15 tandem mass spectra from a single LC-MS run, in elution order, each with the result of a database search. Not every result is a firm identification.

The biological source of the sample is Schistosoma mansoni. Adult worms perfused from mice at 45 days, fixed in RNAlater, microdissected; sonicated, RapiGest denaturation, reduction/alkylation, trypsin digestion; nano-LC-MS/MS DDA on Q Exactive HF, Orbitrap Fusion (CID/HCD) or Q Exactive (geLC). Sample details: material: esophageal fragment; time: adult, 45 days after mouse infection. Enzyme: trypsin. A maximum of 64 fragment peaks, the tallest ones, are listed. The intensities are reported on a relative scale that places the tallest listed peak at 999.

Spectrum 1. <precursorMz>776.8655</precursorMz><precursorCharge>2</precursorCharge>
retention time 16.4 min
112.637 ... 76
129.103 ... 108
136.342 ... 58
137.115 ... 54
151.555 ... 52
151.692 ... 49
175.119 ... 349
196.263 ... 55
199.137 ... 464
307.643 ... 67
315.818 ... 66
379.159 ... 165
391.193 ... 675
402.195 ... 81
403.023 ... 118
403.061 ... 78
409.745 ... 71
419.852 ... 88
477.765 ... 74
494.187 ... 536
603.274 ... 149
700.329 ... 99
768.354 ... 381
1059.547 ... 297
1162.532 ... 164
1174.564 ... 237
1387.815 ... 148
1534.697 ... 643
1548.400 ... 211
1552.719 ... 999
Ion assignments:
  175.119 y1 +R
  391.193 y3 +SE
  603.274 y5 +PD
  1059.547 y9
  1174.564 y10 +D
  379.159 b3 +QLD[Cation:Na]
  494.187 b4 +D
  1162.532 b10
  768.354 prec-NH3^2+
  1552.719 prec
First choice: QLDDAEKKPDSER plus a sodium ion in place of a proton (+21.982 Da), site not determined [40%]

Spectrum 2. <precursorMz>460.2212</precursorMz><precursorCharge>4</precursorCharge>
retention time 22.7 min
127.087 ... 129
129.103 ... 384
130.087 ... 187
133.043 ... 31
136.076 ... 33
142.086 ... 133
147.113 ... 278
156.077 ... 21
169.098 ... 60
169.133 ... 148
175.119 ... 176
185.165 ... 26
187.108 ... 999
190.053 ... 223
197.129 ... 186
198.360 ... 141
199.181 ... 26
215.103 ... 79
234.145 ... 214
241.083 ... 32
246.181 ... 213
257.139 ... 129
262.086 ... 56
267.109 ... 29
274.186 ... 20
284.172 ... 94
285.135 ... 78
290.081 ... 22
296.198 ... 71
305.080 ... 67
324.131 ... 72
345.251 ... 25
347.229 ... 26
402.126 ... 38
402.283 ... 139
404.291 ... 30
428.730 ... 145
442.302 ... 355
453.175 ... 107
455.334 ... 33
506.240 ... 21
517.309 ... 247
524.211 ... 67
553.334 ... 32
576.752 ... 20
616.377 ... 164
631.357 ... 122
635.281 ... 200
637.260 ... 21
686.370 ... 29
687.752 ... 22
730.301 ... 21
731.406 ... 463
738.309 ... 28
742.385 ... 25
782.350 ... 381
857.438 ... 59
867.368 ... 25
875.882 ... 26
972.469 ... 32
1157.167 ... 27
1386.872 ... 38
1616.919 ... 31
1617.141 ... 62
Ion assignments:
  147.113 y1 +K
  246.181 y2 +V
  345.251 y3 +V
  442.302 y4 +P
  686.370 y6 +DE
  857.438 y8 +GN
  972.469 y9 +N[Deamidated]
  215.103 b2 +DV
  738.309 b7
  576.752 b11^2+
  129.103 y1-H2O
  130.087 y1-NH3
  553.334 y5-H2O
  187.108 a2
  296.198 int. PVV
  324.131 int. ADH
  402.126 int. N[Deamidated]GND
  453.175 int. ADHE
First choice: DVADHEAKN[Deamidated]GNDEPVVK [90%]
Modified residues: deamidation on N9 | Monoisotopic mass: 1836.8490 Da

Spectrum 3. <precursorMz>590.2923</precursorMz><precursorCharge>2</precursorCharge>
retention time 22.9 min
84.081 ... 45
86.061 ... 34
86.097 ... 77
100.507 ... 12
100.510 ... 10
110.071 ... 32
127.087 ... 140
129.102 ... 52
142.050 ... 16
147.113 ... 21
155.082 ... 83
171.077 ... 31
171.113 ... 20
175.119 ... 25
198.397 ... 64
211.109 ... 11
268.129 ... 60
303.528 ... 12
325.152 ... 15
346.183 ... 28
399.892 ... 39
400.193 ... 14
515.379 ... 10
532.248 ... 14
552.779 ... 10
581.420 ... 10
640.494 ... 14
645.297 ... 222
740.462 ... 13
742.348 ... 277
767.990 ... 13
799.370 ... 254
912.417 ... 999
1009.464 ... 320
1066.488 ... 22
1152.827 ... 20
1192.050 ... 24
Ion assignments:
  175.119 y1 +R
  346.183 y3 +NG
  532.248 y5 +GE
  645.297 y6 +P[Oxidation]
  742.348 y7 +P
  799.370 y8 +G
  400.193 y8^2+
  912.417 y9 +P[Oxidation]
  1009.464 y10 +P
  1066.488 y11 +G
  171.113 b2 +IG
  127.087 int. GP-CO
  155.082 int. GP
  171.077 int. P[Oxidation]G
  211.109 int. PP[Oxidation]
  268.129 int. GPP[Oxidation]
  325.152 int. GPP[Oxidation]G
  86.097 immonium L/I
First choice: IGPP[Oxidation]GPP[Oxidation]GENGR [75%]

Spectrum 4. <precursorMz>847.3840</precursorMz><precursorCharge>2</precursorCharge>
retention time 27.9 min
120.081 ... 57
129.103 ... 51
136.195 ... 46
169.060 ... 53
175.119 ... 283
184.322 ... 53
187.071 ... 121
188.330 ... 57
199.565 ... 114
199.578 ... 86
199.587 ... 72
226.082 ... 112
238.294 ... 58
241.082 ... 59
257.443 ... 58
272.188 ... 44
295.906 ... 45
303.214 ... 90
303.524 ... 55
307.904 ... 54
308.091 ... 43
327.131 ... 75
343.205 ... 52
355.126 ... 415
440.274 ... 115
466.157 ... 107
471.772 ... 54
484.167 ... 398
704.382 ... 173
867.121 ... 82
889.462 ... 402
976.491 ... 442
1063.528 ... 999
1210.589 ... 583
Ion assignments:
  175.119 y1 +R
  303.214 y2 +K
  440.274 y3 +H
  704.382 y5 +YT
  889.462 y7 +GQ
  976.491 y8 +S
  1063.528 y9 +S
  1210.589 y10 +F
  169.060 b2 +AN[Ammonia-loss]
  226.082 b3 +G
  355.126 b4 +E
  484.167 b5 +E
  466.157 b5-H2O
  327.131 a4
  187.071 int. GE
  120.081 immonium F
First choice: AN[Ammonia-loss]GEEFSSGQYTHKR [75%]

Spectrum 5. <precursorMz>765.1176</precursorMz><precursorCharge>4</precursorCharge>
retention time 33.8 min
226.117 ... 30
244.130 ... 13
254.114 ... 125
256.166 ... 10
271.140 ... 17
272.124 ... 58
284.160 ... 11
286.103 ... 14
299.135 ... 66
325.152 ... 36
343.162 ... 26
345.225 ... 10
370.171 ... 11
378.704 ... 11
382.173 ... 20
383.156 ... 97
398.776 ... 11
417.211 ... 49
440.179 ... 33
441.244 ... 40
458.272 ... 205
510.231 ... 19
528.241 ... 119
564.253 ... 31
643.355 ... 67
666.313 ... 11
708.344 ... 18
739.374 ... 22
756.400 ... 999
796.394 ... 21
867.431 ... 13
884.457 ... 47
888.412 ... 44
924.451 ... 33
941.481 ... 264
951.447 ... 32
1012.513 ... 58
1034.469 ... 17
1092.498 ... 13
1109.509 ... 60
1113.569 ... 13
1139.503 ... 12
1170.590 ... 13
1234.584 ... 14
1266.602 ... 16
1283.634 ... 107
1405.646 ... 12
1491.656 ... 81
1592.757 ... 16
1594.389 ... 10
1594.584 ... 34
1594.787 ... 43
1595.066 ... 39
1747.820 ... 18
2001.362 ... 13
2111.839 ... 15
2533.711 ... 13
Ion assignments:
  345.225 y3 +GLR
  458.272 y4 +P[Oxidation]
  643.355 y6 +GQ
  756.400 y7 +P[Oxidation]
  378.704 y7^2+
  884.457 y8 +Q
  941.481 y9 +G
  1012.513 y10 +A
  1113.569 y11 +T
  1170.590 y12 +G
  1283.634 y13 +P[Oxidation]
  370.171 b4
  564.253 b6 +GH
  951.447 b9 +KGW[Oxidation]
  1109.509 b11 +TG
  1491.656 b15
  441.244 y4-NH3
  739.374 y7-NH3
  867.431 y8-NH3
  924.451 y9-NH3
  1266.602 y13-NH3
  1034.469 b10-H2O
  1092.498 b11-NH3
  226.117 int. PQ
  254.114 int. P[Oxidation]GT-H2O
  272.124 int. P[Oxidation]GT
  284.160 int. P[Oxidation]GL
  286.103 int. P[Oxidation]GD
  299.135 int. GQP[Oxidation]
  325.152 int. GPP[Oxidation]G
  343.162 int. P[Oxidation]GTA
  383.156 int. PP[Oxidation]GD
  528.241 int. P[Oxidation]GTAGQ
First choice: SGPQGHKGW[Oxidation]TGPP[Oxidation]GDP[Oxidation]GLP[Oxidation]GTAGQP[Oxidation]GQP[Oxidation]GLR [15%]; alternatively SGP[Oxidation]QGHKGWTGPP[Oxidation]GDP[Oxidation]GLP[Oxidation]GTAGQP[Oxidation]GQP[Oxidation]GLR [10%]
Same sequence; the site is what is uncertain.

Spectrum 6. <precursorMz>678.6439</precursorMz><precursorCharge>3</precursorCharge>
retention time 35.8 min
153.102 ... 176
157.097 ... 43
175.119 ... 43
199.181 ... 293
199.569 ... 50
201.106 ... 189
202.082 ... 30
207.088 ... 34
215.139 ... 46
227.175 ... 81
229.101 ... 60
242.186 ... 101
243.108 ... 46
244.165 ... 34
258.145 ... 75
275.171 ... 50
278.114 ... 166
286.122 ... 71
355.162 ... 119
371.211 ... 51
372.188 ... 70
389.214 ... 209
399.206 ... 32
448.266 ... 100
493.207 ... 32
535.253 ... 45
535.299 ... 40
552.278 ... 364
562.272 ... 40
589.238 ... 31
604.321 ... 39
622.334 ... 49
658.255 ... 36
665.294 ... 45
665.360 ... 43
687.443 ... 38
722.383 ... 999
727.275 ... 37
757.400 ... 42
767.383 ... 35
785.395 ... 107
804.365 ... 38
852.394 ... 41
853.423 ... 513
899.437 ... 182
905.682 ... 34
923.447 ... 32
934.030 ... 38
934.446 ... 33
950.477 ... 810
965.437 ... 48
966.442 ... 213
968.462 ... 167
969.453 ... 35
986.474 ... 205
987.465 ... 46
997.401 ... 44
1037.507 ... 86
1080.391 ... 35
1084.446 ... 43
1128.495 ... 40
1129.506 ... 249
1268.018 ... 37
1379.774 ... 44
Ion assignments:
  275.171 y2 +QK
  389.214 y3 +N
  552.278 y4 +Y
  665.360 y5 +L
  722.383 y6 +G
  853.423 y7 +M
  950.477 y8 +P
  1037.507 y9 +S
  242.186 b2 +KI
  1084.446 b9
  258.145 y2-NH3
  372.188 y3-NH3
  535.253 y4-NH3
  804.365 y14-H3PO4^2+
  448.266 b4-H2O
  535.299 b5-H3PO4
  622.334 b6-H3PO4
  785.395 b7-H3PO4
  899.437 b8-H3PO4
  986.474 b9-H3PO4
  201.106 int. PM-CO
  202.082 int. NS
  229.101 int. PM
  243.108 int. NQ
  278.114 int. YN
  286.122 int. PMG
  399.206 int. PMGL
  562.272 int. PMGLY
First choice: KISHS[Phospho]SYNSPMGLYNQK [15%]; alternatively KISHSS[Phospho]YNSPMGLYNQK [10%]
Same sequence; the site is what is uncertain.

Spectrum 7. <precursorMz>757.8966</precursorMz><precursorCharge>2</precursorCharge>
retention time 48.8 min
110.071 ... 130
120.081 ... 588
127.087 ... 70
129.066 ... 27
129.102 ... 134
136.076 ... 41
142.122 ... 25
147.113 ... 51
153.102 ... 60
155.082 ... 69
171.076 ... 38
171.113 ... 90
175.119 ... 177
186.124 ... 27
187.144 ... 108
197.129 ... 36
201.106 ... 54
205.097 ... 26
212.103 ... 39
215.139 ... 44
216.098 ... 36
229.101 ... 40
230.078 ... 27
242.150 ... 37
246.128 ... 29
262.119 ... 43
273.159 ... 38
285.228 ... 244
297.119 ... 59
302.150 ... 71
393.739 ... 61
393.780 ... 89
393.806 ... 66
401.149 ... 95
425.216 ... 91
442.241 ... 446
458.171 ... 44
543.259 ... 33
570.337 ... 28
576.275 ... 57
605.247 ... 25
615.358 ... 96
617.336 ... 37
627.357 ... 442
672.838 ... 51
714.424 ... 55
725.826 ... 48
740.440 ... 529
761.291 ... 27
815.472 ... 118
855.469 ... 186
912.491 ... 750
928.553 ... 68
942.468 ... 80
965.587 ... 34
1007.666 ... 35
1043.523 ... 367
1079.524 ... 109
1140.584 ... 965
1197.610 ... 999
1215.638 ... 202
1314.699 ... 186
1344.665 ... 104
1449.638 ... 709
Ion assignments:
  175.119 y1 +R
  442.241 y4 +P[Oxidation]GP
  570.337 y5 +K
  627.357 y6 +G
  740.440 y7 +I
  855.469 y8 +D
  912.491 y9 +G
  1043.523 y10 +M
  1140.584 y11 +P
  1197.610 y12 +G
  1344.665 y13 +F
  672.838 y13^2+
  171.113 b2 +GL
  425.216 y4-NH3
  153.102 b2-H2O
  127.087 int. GP-CO
  155.082 int. GP
  171.076 int. P[Oxidation]G
  186.124 int. GK
  201.106 int. PM-CO
  205.097 int. FG
  229.101 int. PM
  242.150 int. KP[Oxidation]
  302.150 int. FGP
  401.149 int. PMGD
  120.081 immonium F
First choice: GLFGPMGDIGKP[Oxidation]GPR [70%]

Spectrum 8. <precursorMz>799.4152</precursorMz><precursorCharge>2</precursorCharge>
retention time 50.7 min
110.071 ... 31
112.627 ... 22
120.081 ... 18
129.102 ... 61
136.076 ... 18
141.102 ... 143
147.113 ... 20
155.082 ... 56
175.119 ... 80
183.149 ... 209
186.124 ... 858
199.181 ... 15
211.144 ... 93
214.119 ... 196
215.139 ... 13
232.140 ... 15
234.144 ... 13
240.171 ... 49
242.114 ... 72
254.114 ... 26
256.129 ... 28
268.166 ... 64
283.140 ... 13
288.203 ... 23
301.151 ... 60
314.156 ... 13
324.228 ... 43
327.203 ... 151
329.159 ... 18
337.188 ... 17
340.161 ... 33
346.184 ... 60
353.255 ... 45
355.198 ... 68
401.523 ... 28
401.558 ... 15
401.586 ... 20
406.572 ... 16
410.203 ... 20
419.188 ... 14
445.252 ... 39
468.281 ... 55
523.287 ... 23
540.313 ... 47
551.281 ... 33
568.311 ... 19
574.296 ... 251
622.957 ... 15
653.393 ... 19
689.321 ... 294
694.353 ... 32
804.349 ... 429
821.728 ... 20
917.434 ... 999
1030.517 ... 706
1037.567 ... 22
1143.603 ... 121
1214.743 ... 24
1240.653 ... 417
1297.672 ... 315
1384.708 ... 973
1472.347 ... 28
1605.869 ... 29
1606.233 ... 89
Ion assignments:
  175.119 y1 +R
  232.140 y2 +G
  346.184 y3 +N
  445.252 y4 +V
  574.296 y5 +E
  689.321 y6 +D
  804.349 y7 +D
  917.434 y8 +L
  1030.517 y9 +I
  1143.603 y10 +I
  1240.653 y11 +P
  1297.672 y12 +G
  1384.708 y13 +S
  214.119 b2 +[Carbamidomethyl]-GV
  301.151 b3 +S
  568.311 b6 +GPI
  329.159 y3-NH3
  283.140 b3-H2O
  340.161 b4-H2O
  186.124 a2
  540.313 a6
  155.082 int. GP
  183.149 int. PI-CO
  211.144 int. PI
  242.114 int. SGP
  268.166 int. GPI
  324.228 int. PII
  355.198 int. SGPI
First choice: [Carbamidomethyl]-GVSGPIILDDEVNGR [70%]

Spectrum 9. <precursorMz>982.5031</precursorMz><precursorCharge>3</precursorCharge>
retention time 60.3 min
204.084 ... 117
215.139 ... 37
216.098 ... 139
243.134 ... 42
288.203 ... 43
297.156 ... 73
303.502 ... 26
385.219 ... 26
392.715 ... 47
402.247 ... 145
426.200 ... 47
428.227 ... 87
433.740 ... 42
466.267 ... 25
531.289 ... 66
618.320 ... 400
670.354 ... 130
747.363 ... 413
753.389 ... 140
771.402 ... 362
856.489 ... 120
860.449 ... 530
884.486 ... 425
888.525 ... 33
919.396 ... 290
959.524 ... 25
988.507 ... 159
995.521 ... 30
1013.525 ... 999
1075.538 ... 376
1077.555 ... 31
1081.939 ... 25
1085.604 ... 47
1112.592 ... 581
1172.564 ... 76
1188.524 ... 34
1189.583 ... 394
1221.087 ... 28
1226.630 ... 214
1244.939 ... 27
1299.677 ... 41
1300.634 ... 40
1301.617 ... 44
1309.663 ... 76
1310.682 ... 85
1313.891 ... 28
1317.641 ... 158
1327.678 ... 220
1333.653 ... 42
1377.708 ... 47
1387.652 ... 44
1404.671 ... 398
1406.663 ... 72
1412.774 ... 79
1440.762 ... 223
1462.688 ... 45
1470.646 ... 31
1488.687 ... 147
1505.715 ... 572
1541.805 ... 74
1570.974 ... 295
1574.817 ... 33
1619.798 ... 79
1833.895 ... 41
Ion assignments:
  288.203 y2 +LR
  402.247 y3 +N
  531.289 y4 +E
  618.320 y5 +S
  747.363 y6 +E
  860.449 y7 +L
  988.507 y8 +Q
  1075.538 y9 +S
  1189.583 y10 +N
  1317.641 y11 +Q
  1404.671 y12 +S
  1505.715 y13 +T
  1833.895 y16 +NTL
  428.227 b3 +[Carbamidomethyl]-RVD
  670.354 b5 +EL
  771.402 b6 +T
  884.486 b7 +I
  1013.525 b8 +E
  1112.592 b9 +V
  1226.630 b10 +N
  1327.678 b11 +T
  1440.762 b12 +L
  1541.805 b13 +T
  385.219 y3-NH3
  1172.564 y10-NH3
  1387.652 y12-NH3
  1488.687 y13-NH3
  753.389 b6-H2O
  433.740 b7-H2O^2+
  995.521 b8-H2O
  1309.663 b11-H2O
  856.489 a7
  1412.774 a12
  215.139 int. LT
  216.098 int. NT
  243.134 int. EL
First choice: [Carbamidomethyl]-RVDELTIEVNTLTSQNSQLESENLR [60%]

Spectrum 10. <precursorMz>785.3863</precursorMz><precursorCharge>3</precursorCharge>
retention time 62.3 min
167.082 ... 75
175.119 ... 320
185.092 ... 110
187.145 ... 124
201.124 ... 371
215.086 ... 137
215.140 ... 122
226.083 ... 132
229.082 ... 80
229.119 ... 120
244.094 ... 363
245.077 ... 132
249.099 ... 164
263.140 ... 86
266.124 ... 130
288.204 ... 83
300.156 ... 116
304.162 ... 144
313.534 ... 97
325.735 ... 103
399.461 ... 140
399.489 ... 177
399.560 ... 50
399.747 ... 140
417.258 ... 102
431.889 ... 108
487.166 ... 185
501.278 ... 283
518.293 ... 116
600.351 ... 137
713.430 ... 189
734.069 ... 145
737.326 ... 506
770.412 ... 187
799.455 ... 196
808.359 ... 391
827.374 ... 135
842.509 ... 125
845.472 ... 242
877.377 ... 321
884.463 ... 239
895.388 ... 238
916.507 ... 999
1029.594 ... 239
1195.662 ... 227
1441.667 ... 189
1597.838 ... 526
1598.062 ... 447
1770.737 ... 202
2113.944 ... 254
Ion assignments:
  518.293 y4
  845.472 y7 +DLV
  916.507 y8 +A
  1029.594 y9 +L
  266.124 b2 +HQ
  737.326 b6
  808.359 b7 +A
  895.388 b8 +S
  249.099 b2-NH3
  877.377 b8-H2O
  300.156 int. LAD
First choice: HQDELNASWNELADLVDKQK picked at isotope +1 [90%]
Modified residues: none | Monoisotopic mass: 2352.1346 Da | Source protein: Spectrin beta chain (A0A3Q0KNV9) | Protein's organism: Schistosoma mansoni

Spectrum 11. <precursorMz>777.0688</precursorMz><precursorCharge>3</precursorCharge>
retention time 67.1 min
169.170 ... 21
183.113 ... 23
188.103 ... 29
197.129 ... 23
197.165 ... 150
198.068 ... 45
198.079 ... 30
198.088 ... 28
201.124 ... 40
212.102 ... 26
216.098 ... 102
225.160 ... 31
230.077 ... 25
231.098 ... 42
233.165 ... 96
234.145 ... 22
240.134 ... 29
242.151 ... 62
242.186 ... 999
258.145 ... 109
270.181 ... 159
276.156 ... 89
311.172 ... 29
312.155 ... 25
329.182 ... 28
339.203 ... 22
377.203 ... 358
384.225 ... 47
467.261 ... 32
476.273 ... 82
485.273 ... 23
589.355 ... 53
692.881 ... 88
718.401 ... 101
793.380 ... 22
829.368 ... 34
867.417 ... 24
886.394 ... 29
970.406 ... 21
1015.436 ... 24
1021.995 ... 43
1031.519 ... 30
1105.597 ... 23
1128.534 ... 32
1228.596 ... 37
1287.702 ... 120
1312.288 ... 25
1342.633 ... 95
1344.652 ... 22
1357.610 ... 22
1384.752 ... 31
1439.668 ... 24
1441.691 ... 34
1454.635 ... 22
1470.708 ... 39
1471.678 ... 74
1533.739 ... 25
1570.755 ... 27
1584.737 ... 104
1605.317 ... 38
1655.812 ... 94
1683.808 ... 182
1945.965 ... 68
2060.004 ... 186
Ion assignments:
  276.156 y2 +EK
  377.203 y3 +T
  476.273 y4 +V
  589.355 y5 +L
  718.401 y6 +E
  1945.965 y17
  2060.004 y18 +N
  270.181 b2 +[Carbamidomethyl]-LV
  384.225 b3 +N
  485.273 b4 +T
  258.145 y2-H2O
  793.380 y14-H2O^2+
  1021.995 y18-NH3^2+
  467.261 b4-H2O
  242.186 a2
  183.113 int. VT-H2O
  188.103 int. NT-CO
  198.088 int. NT-H2O
  201.124 int. VT
  216.098 int. NT
  231.098 int. TE
  242.151 int. LQ
  311.172 int. NTL-H2O
  329.182 int. NTL
First choice: [Carbamidomethyl]-LVNTLQADADRLEDELVTEK [35%]

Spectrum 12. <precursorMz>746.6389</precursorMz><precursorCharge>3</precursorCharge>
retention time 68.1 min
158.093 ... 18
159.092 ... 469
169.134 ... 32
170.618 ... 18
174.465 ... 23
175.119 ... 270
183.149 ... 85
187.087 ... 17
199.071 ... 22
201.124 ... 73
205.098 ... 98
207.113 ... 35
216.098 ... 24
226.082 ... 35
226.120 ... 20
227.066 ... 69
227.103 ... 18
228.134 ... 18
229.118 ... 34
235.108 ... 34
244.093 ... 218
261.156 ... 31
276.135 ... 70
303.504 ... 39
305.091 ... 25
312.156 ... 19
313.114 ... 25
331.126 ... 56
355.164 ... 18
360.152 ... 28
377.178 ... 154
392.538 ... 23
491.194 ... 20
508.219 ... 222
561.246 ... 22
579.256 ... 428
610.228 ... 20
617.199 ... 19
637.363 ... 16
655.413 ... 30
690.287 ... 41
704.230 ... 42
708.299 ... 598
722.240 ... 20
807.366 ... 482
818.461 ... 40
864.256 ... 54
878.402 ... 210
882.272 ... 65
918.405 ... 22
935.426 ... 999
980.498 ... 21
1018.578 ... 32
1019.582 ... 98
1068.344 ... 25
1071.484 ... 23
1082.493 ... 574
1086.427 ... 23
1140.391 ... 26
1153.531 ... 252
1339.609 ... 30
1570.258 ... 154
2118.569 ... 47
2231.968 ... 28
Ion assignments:
  175.119 y1 +R
  377.178 y3 +SD
  508.219 y4 +M
  579.256 y5 +A
  708.299 y6 +E
  807.366 y7 +V
  878.402 y8 +A
  935.426 y9 +G
  1082.493 y10 +F
  1153.531 y11 +A
  244.093 b2 +DQ
  331.126 b3 +S
  722.240 b7
  882.272 b8 +C[Carbamidomethyl]
  158.093 y1-NH3
  360.152 y3-NH3
  491.194 y4-NH3
  561.246 y5-H2O
  690.287 y6-H2O
  918.405 y9-NH3
  226.082 b2-H2O
  227.066 b2-NH3
  313.114 b3-H2O
  617.199 b6-H2O
  704.230 b7-H2O
  864.256 b8-H2O
  216.098 a2
  201.124 int. VE-CO
  205.098 int. FG
  228.134 int. GAV
  229.118 int. VE
  276.135 int. AFG
  305.091 int. SC[Carbamidomethyl]G
  159.092 immonium W
First choice: DQSSC[Carbamidomethyl]GSC[Carbamidomethyl]W[Oxidation]AFGAVEAMSDR picked at isotope +1 [85%]
Modified residues: carbamidomethylation on C5, carbamidomethylation on C8 and oxidation on W9 | Monoisotopic mass: 2235.8620 Da | Source protein: Cathepsin B-like cysteine proteinase (cb2, Q95PM1) | Protein's organism: Schistosoma mansoni

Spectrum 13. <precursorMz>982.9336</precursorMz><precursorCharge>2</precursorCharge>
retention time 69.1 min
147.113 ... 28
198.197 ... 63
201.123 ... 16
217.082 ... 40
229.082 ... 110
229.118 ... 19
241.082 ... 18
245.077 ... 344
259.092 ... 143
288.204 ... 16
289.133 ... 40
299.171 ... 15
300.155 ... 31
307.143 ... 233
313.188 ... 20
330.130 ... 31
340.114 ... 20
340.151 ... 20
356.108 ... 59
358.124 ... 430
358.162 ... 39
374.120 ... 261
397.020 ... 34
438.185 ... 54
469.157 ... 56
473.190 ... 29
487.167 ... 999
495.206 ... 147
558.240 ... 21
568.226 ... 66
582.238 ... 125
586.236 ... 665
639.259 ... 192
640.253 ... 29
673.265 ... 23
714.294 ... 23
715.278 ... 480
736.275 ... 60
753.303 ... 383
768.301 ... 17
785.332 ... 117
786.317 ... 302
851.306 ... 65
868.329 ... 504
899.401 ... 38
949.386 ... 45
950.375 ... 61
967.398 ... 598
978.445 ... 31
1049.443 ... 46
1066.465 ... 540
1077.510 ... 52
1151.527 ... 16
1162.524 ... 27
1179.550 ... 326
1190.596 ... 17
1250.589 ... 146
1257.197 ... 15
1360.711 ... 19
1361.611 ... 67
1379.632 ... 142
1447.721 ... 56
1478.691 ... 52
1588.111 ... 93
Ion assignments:
  147.113 y1 +K
  307.143 y2 +C[Carbamidomethyl]
  438.185 y3 +M
  495.206 y4 +G
  582.238 y5 +S
  639.259 y6 +G
  753.303 y7 +N
  868.329 y8 +D
  967.398 y9 +V
  1066.465 y10 +V
  1179.550 y11 +L
  1250.589 y12 +A
  289.133 y2-H2O
  736.275 y7-NH3
  851.306 y8-NH3
  949.386 y9-H2O
  950.375 y9-NH3
  1049.443 y10-NH3
  1162.524 y11-NH3
  1361.611 y13-NH3
  201.123 int. EV-CO
  217.082 int. DE-CO
  229.118 int. EV
  241.082 int. EE-H2O
  245.077 int. DE
  259.092 int. EE
  299.171 int. VQA
  313.188 int. QAL
  340.151 int. EEV-H2O
  356.108 int. DEE-H2O
  358.162 int. EEV
  374.120 int. DEE
  473.190 int. DEEV
First choice: [Carbamyl]-ADEEVQALVVDNGSGMC[Carbamidomethyl]K [90%]
Modified residues: carbamylation on the N-terminus and carbamidomethylation on C17 | Monoisotopic mass: 1963.8615 Da | Source protein: Actin-2 (P53471) | Protein's organism: Schistosoma mansoni

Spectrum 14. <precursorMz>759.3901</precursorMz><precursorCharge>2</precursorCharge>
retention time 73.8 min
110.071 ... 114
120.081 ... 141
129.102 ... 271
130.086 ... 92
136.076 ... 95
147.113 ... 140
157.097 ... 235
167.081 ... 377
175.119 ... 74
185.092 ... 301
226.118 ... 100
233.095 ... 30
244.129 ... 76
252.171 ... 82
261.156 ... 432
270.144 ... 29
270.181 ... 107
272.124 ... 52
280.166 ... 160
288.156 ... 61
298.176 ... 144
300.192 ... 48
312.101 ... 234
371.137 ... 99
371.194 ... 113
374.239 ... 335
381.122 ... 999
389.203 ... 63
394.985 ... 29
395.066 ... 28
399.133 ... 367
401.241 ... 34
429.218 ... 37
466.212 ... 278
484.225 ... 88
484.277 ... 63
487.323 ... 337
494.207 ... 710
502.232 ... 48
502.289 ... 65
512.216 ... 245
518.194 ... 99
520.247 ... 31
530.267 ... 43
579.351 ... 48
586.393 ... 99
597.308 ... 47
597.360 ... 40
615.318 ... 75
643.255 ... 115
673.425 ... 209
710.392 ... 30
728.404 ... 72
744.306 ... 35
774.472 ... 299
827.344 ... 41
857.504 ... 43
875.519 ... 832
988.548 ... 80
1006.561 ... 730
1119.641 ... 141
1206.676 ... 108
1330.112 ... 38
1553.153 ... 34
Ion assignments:
  147.113 y1 +K
  261.156 y2 +N
  374.239 y3 +L
  487.323 y4 +L
  586.393 y5 +V
  673.425 y6 +S
  774.472 y7 +T
  875.519 y8 +T
  1006.561 y9 +M
  1119.641 y10 +L
  1206.676 y11 +S
  312.101 b3 +C[Pyro-carbamidomethyl]AP
  399.133 b4 +S
  512.216 b5 +L
  643.255 b6 +M
  744.306 b7 +T
  129.102 y1-H2O
  130.086 y1-NH3
  244.129 y2-NH3
  857.504 y8-H2O
  988.548 y9-H2O
  381.122 b4-H2O
  494.207 b5-H2O
  827.344 b8-H2O
  371.137 a4
  484.225 a5
  157.097 int. PS-CO
  167.081 int. PS-H2O
  185.092 int. PS
  233.095 int. MT
  270.144 int. TSV-H2O
  280.166 int. PSL-H2O
  288.156 int. TSV
  298.176 int. PSL
  300.192 int. SVL
  389.203 int. TTSV
  401.241 int. TSVL
  429.218 int. PSLM
  530.267 int. PSLMT
First choice: C[Pyro-carbamidomethyl]APSLMTTSVLLNK [70%]

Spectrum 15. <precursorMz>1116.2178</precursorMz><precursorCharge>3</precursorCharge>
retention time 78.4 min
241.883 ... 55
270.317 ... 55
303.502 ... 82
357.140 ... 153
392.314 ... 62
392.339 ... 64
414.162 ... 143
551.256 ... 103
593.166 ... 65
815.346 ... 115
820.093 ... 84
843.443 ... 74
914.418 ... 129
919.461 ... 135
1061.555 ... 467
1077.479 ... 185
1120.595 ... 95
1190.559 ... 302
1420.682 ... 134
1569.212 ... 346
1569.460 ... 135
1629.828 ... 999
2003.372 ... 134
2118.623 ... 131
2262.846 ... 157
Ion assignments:
  919.461 y7
  1629.828 y14
  815.346 b7
  914.418 b8 +V
  1077.479 b9 +Y
  1190.559 b10 +L
  357.140 int. PGSD
  414.162 int. PGSDG
First choice: VANHFDMVYLPGSDGIPINGETVYAYSLFR picked at isotope +1 [60%]